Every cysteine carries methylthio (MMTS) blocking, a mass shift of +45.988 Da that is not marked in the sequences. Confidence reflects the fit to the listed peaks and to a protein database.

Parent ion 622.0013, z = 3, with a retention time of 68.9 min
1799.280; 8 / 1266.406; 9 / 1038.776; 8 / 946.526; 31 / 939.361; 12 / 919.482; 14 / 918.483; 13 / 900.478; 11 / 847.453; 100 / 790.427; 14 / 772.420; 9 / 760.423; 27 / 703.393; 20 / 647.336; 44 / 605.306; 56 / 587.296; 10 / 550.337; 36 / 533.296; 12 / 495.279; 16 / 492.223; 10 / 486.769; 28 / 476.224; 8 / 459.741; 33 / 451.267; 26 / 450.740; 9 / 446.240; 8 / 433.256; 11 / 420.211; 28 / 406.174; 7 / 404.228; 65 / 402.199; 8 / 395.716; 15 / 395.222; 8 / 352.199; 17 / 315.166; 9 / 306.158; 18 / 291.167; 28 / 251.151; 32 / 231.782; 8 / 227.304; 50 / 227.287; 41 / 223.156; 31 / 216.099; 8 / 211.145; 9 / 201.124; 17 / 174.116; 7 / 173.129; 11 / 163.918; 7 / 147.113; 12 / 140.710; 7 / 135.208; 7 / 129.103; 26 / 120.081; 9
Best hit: HISLVH[+15.9949]SQVSLNIEGSK [90%]
Modified residues: oxidation on H6
Elemental formula: C80H134N24O27
Mass error: -1.6 ppm
Intensity explained: 61%
Cleavages seen: 13 of 16
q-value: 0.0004
Precursor neutral mass: 1862.982 Da
Matched peaks:
y8: 847.45
y6: 647.34
b5: 550.34
b8^2+: 459.74
b2: 251.15
y9: 946.53
a2: 223.16
y3: 291.17
y4: 420.21
y7: 760.42
y1-18: 129.10
b4: 451.27
b6: 703.39
int IS: 201.12
b6^2+: 352.20
b7^2+: 395.72
b7: 790.43
b8 M+1: 919.48
b8: 918.48
y1: 147.11
y5: 533.30
int IS-28: 173.13
b8-18: 900.48
b4-18: 433.26
b8-18^2+: 450.74
b7-18: 772.42
y6-18^2+: 315.17
int SQ: 216.10
y4-18: 402.20

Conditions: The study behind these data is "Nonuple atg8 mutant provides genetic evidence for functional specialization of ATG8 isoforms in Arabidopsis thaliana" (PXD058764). This sample is of Arabidopsis thaliana origin. Conditions of this sample: strain: Col-0; material: seedlings, 7-day-old; extract: streptavidin pull-down of biotinylated proteins, on-bead trypsin digest. Protease: trypsin. Acquisition: HCD on Orbitrap Exploris 480.